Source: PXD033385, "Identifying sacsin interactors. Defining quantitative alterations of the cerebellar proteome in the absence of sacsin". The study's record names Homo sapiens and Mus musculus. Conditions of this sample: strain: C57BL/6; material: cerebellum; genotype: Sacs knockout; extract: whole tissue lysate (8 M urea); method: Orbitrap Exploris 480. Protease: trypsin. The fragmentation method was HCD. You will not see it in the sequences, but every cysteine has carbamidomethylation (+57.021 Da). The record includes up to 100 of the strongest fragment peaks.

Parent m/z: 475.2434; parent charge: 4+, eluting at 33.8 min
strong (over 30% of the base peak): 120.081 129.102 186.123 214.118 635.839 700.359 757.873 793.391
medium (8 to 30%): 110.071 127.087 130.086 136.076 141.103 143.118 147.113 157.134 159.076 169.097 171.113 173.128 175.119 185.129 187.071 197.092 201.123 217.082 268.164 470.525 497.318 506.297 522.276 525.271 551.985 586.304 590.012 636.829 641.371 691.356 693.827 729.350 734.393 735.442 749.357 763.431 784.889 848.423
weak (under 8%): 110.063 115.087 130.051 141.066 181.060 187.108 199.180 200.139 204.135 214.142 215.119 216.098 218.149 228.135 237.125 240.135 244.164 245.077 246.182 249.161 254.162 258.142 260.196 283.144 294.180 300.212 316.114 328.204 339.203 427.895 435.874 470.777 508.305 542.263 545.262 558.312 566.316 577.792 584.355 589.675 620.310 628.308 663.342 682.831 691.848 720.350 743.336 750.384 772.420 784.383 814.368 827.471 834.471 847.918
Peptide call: VNVADEVQRS[Formyl]MGSPRPK
Reliability: fairly high
Modifications: formylation on S10; Mass error: -1.6 ppm; Intensity explained: 57%; Backbone bonds with an ion: 13 of 16; Neutral mass: 1896.944 Da
Fragment matches: {"y14++": 793.391, "y13++": 757.873, "b2": 214.118, "a2": 186.123, "y1-H2O": 129.102, "y12++": 700.359, "y11++": 635.839, "y10++": 586.304, "internal-VA-CO": 143.118, "y1": 147.113, "y13-NH3++": 749.357, "y1-NH3": 130.086, "y6": 641.371, "b2-NH3": 197.092, "internal-VA": 171.113, "y12-H2O++": 691.356, "internal-AD": 187.071, "y9++": 522.276, "y4": 497.318, "internal-DE-CO": 217.082, "y14-H2O++ 13C": 784.889, "internal-AD-CO": 159.076, "y7": 772.420, "internal-DE": 245.077, "y12-NH3++": 691.848, "y14-H2O++": 784.383, "y10-NH3++": 577.792, "internal-ADE": 316.114, "y2": 244.164, "internal-VQ": 228.135, "y5": 584.355, "y7+++": 258.142, "internal-VQ-CO": 200.139, "y4++": 249.161, "internal-PR": 254.162}